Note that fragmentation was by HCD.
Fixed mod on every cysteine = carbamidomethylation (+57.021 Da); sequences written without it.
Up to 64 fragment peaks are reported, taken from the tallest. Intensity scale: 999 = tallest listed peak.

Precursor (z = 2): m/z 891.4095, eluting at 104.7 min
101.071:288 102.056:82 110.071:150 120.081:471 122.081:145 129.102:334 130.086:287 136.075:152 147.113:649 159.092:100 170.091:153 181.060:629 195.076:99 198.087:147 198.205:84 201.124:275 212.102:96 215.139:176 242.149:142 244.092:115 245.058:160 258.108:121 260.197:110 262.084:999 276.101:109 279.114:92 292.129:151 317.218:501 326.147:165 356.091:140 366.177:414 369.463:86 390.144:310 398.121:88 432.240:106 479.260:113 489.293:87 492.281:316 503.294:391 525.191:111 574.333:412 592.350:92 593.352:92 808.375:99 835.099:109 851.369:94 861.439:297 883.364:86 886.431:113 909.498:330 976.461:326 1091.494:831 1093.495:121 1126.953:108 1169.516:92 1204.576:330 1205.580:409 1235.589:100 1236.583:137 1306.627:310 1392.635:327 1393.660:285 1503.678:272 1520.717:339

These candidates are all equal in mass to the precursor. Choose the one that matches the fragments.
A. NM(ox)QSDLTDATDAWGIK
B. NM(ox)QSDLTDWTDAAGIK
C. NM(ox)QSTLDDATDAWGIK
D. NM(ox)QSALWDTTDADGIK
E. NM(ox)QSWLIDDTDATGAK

C, that is, NM(ox)QSTLDDATDAWGIK.

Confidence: 90%
Peak labels:
101.071: immonium Q
129.102: y(1)-H2O+
130.086: y(1)-NH3+
147.113: y(1)+
159.092: immonium W
198.087: b(2)-CH4SO+
215.139: internal TL
245.058: b(2)-NH3+
260.197: y(2)+
262.084: b(2)+
276.101: internal M(ox)Q
317.218: y(3)+
326.147: b(3)-CH4SO+
390.144: b(3)+
503.294: y(4)+
574.333: y(5)+
861.439: y(8)+
976.461: y(9)+
1091.494: y(10)+
1204.576: y(11)+
1205.580: y(11)+ 13C
1503.678: y(14)-NH3+
1520.717: y(14)+